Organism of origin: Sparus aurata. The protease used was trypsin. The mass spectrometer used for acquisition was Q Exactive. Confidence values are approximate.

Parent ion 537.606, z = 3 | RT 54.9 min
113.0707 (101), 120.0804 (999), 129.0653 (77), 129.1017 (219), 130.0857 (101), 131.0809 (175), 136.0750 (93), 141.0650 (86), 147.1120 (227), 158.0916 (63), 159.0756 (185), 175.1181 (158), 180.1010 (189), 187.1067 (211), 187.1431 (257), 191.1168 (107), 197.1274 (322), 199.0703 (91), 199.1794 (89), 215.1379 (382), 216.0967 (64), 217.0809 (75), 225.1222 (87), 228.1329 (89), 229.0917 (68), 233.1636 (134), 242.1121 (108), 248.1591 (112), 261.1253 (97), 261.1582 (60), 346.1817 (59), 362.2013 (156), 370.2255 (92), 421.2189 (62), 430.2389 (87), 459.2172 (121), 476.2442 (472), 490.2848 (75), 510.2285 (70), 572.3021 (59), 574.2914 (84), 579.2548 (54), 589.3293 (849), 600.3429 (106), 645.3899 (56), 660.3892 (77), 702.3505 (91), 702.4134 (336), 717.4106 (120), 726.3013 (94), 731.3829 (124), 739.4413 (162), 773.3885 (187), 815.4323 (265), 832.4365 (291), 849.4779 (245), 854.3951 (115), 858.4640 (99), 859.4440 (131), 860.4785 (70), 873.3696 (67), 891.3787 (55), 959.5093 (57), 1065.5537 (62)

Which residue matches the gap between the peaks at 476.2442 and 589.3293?
That is a gap of 113.0851, so it matches leucine or isoleucine (L/I) (residue mass 113.0841).

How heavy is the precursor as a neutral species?
1609.796 Da = 3 × (m/z − 1.00728).

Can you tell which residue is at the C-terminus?
Residue: lysine (K).

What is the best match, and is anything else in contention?
1) GTTGTQSEFIINNTK (99%)

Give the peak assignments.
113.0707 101 ?
120.0804 999 Imm-F
129.0653 77 ?
129.1017 219 y_1-H2O+
130.0857 101 y_1-NH3+
131.0809 175 a_2+
136.0750 93 ?
141.0650 86 b_2-H2O+
147.1120 227 y_1+
158.0916 63 ?
159.0756 185 b_2+
175.1181 158 ?
180.1010 189 ?
187.1067 211 ?
187.1431 257 ?
191.1168 107 ?
197.1274 322 ?
199.0703 91 int SE-H2O
199.1794 89 ?
215.1379 382 ?
216.0967 64 int QS
217.0809 75 int SE
225.1222 87 ?
228.1329 89 int IN
229.0917 68 int NN
233.1636 134 int FI-CO
242.1121 108 b_3-H2O+
248.1591 112 y_2+
261.1253 97 ?
261.1582 60 int FI
346.1817 59 ?
362.2013 156 y_3+
370.2255 92 ?
421.2189 62 ?
430.2389 87 ?
459.2172 121 y_4-NH3+
476.2442 472 y_4+
490.2848 75 ?
510.2285 70 ?
572.3021 59 y_5-NH3+
574.2914 84 ?
579.2548 54 ?
589.3293 849 y_5+
600.3429 106 ?
645.3899 56 ?
660.3892 77 ?
702.3505 91 ?
702.4134 336 y_6+
717.4106 120 ?
726.3013 94 ?
731.3829 124 ?
739.4413 162 ?
773.3885 187 ?
815.4323 265 ?
832.4365 291 ?
849.4779 245 y_7+
854.3951 115 ?
858.4640 99 ?
859.4440 131 ?
860.4785 70 ?
873.3696 67 ?
891.3787 55 b_9-H2O+
959.5093 57 ?
1065.5537 62 y_9+
Likely also present: EIDGGLETIK/2 at m/z 537.79, with 490.2848 (y_4+), 660.3892 (y_6+), 717.4106 (y_7+), 832.4365 (y_8+)